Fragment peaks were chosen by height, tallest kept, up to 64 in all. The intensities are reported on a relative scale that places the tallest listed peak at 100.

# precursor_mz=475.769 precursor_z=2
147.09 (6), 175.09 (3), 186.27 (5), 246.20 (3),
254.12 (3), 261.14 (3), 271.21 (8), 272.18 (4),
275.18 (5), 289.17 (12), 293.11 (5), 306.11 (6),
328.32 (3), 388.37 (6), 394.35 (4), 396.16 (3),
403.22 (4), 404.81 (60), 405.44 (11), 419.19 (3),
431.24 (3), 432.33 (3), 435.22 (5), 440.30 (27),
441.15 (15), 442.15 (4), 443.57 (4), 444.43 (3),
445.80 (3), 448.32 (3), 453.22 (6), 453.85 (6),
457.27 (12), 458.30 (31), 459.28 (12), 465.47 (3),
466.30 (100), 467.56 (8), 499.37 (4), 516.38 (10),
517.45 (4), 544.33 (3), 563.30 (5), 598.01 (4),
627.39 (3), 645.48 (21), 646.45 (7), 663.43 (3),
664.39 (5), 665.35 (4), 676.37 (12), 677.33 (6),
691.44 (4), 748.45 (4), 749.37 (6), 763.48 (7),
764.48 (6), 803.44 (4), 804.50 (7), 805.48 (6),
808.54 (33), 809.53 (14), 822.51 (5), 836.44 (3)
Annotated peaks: 147.09 y(1), 275.18 y(2), 289.17 b(3)-NH3, 306.11 b(3), 388.37 y(3), 404.81 y(6)++, 435.22 b(4), 440.30 y(7)++, 466.30 parent-H2O++, 499.37 y(4)-NH3, 516.38 y(4), 517.45 y(4) isotope, 563.30 b(5), 627.39 y(5)-H2O, 645.48 y(5), 646.45 y(5) isotope, 676.37 b(6), 677.33 b(6) isotope, 804.50 b(7), 808.54 y(6), 809.53 y(6) isotope
Top hit: AAYEQLKK [99%]
Modified residues: none
Chemical formula: C43H71N11O13
Calculated mass: 949.5233 Da
Intensity explained: 59%
Backbone bonds with an ion: 7 of 7
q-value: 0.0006
Protein: Adenosylmethionine-8-amino-7-oxononanoate aminotransferase (HNR31_002877, A0A7V9Z8P2)
Residues: 71-78
Order taken from the database: none

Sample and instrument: The sample material stems from Thermaerobacillus caldiproteolyticus. Secreted proteases of a thermophilic deep-sea hydrothermal vent bacterium were surveyed to understand its role in organic nitrogen degradation. The strain was grown in casein medium and the culture supernatant proteome was analysed in a single run. Sample details: strain: 1A02591; material: culture supernatant (secretome); medium: casein medium (0.3% casein, 0.2% yeast extract, artificial seawater, pH 7.5); time: 12 h growth at 55°C; extract: TCA/acetone precipitated proteins, trypsin digest; genome: JAEILW000000000. The proteins had been digested by trypsin. Fragmentation: CID; instrument: LTQ Orbitrap Elite. Fragment tolerance: 0.5 m/z.